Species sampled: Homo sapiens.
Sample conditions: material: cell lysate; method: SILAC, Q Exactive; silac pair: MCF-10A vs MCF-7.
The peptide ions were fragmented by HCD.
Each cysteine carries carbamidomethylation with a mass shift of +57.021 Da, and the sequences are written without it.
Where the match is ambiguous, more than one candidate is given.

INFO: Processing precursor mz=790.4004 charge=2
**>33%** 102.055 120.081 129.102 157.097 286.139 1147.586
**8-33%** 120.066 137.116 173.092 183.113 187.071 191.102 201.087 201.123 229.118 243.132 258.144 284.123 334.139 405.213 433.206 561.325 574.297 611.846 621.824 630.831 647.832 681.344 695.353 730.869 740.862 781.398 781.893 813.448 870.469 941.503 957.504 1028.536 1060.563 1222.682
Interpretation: VGEFSGANKEKLEAT
Conf.: 99%
Mods: none
Precursor mass error: -1.7 ppm
Protein match: Thioredoxin (TXN, P10599)
Location: 86-100
Protein's organism: Homo sapiens
Observed mass: 1578.786 Da
Order not fixed by the main ion series: G6-E10
Assignments: 102.055 = y(1)-H2O; 120.066 = y(1); 120.081 = imm. F; 129.102 = a(2); 157.097 = b(2); 173.092 = y(2)-H2O; 187.071 = internal GE; 191.102 = y(2); 201.087 = internal EA; 243.132 = internal LE; 258.144 = a(3); 286.139 = b(3); 334.139 = internal GEF; 405.213 = a(4); 433.206 = b(4); 561.325 = y(5); 574.297 = b(11)²⁺; 621.824 = b(12)-H2O²⁺; 630.831 = b(12)²⁺; 647.832 = y(12)²⁺; 695.353 = b(13)²⁺; 730.869 = b(14)²⁺; 740.862 = y(14)²⁺; 781.398 = precursor-H2O²⁺; 781.893 = precursor-NH3²⁺; 1060.563 = y(10); 1147.586 = b(11)